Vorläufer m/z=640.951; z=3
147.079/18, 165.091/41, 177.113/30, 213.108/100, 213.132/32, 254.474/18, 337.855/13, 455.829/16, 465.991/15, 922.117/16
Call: NNPVEEWDSEM(+15.99)RAAEK (uncertain)
Fragment ions: -

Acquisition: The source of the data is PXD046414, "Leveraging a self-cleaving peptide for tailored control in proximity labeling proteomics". The biological material was derived from Homo sapiens. Recorded for this sample: material: cells; extract: streptavidin pull-down of biotinylated proteins. Peptides were produced with trypsin as the protease. Instrument of acquisition: Q Exactive HF. Where isotope peaks gave a fragment's charge, it was converted to its singly charged m/z.